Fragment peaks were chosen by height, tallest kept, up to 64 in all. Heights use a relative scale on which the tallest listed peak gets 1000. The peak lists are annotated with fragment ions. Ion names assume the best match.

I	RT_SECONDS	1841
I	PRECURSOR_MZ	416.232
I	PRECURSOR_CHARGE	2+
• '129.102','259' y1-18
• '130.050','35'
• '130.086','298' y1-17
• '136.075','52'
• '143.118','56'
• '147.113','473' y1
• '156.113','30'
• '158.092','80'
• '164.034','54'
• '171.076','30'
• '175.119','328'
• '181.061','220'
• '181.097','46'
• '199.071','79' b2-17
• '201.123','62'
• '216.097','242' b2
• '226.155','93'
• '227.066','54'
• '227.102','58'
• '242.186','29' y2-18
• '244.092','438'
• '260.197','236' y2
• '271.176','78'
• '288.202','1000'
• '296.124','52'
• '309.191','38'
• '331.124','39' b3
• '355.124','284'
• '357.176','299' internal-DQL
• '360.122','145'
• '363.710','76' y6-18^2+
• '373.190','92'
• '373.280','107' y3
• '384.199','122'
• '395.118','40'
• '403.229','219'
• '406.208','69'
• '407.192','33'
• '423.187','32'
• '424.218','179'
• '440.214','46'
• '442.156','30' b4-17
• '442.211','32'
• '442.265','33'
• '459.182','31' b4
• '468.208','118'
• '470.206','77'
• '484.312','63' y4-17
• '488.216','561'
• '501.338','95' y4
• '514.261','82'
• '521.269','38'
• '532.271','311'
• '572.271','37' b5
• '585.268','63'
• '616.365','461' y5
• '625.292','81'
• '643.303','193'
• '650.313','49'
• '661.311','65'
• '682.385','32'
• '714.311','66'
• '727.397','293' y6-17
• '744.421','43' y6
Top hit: SQDQLIK (almost certain)
Share of listed intensity explained: 35%
Measured neutral mass: 830.449 Da
Another precursor seems to contribute: KPM[Oxidation]DPEEDLR (3+, m/z 415.86): y1 175.119, b2 226.155, y2 288.202, b3 373.190, y3 403.229, b4 488.216, y4 532.271, b5 585.268, y5 661.311, b6 714.311

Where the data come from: In terms of species, the sample is from Marchantia polymorpha. Protease used: trypsin. Tandem mass spectra were obtained on Orbitrap Exploris 480 by means of HCD fragmentation.